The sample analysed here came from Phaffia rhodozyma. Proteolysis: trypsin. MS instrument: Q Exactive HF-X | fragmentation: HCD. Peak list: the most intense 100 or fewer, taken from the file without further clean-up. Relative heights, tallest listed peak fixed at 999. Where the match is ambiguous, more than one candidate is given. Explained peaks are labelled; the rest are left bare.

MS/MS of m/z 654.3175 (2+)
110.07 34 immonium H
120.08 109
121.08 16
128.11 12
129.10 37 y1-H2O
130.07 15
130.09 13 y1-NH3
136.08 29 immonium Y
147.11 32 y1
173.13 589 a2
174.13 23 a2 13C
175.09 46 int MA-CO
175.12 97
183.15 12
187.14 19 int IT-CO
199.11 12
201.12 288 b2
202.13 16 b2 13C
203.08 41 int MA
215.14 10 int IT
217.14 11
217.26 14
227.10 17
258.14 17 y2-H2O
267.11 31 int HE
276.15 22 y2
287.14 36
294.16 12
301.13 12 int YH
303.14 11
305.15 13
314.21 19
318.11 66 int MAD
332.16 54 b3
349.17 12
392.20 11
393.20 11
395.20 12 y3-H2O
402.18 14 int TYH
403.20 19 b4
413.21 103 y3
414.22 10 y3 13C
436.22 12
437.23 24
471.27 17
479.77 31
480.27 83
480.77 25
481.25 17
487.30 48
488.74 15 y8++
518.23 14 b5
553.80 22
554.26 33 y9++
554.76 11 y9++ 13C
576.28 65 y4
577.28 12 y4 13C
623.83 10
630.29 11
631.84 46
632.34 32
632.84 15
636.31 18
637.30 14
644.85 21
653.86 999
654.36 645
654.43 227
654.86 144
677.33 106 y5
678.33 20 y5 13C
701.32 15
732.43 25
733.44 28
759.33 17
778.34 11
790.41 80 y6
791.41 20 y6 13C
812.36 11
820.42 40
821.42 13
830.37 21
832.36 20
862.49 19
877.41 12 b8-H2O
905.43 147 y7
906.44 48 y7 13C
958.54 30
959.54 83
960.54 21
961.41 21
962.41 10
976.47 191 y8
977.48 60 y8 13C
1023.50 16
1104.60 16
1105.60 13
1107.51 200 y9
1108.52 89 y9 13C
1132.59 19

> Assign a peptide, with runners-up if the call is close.
SIMADITYHEK, probability 99%

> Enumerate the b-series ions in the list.
b2, b3, b4 and b5.

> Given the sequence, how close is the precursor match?
The deviation from the calculated m/z of 654.3186 is -1.8 ppm.

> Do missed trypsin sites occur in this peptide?
There are none.